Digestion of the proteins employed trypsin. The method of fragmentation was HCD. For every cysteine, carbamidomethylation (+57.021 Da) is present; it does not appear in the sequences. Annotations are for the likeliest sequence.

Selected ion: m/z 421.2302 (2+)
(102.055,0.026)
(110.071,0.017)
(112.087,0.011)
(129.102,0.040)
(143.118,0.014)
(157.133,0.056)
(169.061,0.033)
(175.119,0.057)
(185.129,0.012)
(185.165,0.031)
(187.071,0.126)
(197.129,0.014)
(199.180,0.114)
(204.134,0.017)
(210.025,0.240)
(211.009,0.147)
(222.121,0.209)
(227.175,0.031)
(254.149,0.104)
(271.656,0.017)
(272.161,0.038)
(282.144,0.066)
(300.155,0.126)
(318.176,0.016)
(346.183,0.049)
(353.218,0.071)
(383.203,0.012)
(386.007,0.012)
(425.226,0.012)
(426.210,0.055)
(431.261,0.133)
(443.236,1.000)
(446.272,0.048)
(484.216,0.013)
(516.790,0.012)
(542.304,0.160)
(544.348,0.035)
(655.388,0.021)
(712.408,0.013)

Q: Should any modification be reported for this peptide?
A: Yes, the peptide carries deamidation on Q1.

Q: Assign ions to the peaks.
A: y(1)+ at 175.12 | y(3)+ at 346.18 | y(4)+ at 443.24 | y(4)++ at 222.12 | y(5)+ at 542.30 | y(5)++ at 271.66 | y(6)+ at 655.39 | y(7)+ at 712.41 | b(2)+ at 187.07 | b(3)+ at 300.16 | y(4)-H2O+ at 425.23 | y(4)-NH3+ at 426.21 | b(2)-H2O+ at 169.06 | b(3)-H2O+ at 282.14 | a(1)+ at 102.06 | a(3)+ at 272.16 | VP internal at 197.13 | VPG internal at 254.15 | immonium R-NH3 at 112.09

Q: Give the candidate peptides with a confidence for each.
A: Q(+0.98)GIVPGNR
ID confidence: near certain

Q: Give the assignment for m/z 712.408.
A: For m/z 712.408, the assignment is y(7)+: the last 7 residues (GIVPGNR), charge 1+.

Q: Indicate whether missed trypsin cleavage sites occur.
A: No missed sites.

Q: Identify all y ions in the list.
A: y1, y3, y4, y5, y6 and y7.